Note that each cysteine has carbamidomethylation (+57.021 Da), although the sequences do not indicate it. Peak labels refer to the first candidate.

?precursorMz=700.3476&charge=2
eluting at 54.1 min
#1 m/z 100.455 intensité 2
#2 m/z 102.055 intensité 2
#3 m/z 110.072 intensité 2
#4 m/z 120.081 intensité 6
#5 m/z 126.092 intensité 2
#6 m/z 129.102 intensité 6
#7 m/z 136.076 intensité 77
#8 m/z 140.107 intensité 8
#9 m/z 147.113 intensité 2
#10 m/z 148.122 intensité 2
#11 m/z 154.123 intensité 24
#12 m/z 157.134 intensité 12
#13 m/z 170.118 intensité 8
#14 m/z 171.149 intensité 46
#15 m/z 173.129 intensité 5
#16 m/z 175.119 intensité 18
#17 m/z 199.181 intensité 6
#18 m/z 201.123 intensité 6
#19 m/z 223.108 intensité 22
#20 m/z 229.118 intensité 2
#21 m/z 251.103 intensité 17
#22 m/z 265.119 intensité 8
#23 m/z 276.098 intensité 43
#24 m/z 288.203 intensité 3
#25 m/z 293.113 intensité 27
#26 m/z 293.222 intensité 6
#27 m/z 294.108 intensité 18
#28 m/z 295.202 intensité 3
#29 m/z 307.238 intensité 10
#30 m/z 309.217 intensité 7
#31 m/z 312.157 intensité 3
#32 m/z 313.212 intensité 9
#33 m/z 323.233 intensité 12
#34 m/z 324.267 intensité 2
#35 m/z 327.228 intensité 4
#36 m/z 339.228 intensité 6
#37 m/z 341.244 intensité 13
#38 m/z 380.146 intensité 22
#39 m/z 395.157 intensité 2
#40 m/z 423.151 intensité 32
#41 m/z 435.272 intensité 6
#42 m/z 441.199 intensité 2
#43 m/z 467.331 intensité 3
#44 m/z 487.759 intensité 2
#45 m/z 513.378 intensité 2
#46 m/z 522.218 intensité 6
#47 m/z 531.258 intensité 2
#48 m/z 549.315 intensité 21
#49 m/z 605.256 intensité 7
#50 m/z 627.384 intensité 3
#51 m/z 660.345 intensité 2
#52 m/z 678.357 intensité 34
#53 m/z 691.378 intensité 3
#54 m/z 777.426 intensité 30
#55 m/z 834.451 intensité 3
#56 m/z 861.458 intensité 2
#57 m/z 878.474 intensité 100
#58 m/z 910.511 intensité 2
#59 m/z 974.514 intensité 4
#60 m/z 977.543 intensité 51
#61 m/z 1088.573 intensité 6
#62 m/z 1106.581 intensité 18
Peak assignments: Imm-E (102.055) | Imm-F (120.081) | Imm-Y (136.076) | VT-28 internal (173.129) | y1 (175.119) | VT internal (201.123) | EV internal (229.118) | YE-28 internal (265.119) | b2-18 (276.098) | y2 (288.203) | YE internal (293.113) | b2 (294.108) | a3 (395.157) | b3 (423.151) | y3 (435.272) | b4 (522.218) | y4 (549.315) | b5-18 (605.256) | y5-18 (660.345) | y5 (678.357) | y6 (777.426) | y7 (878.474) | y8 (977.543) | y9-18 (1088.573) | y9 (1106.581)
Sequence: [Carbamyl]-SYEVTVENFLR
Chance of being right: 90%
Molecular formula: C62H94N16O21
Theoretical neutral mass: 1398.6779 Da
Precursor error: +1.9 ppm
Intensity explained: 65%
Bond coverage: 9 of 10
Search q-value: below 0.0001
From protein: GPI-anchor transamidase (Pigk, Q9CXY9)
Protein positions: 123-133
Stretches of unproven order: S1-Y2

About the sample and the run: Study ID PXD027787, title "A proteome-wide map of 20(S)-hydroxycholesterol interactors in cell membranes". The biological material was derived from Mus musculus. Sample details: strain: NIH3T3; material: cell lysate; extract: biotinylated 20(S)-hydroxycholesterol probe pulldown. Digestion was done with trypsin. The technique used to fragment the peptides was HCD.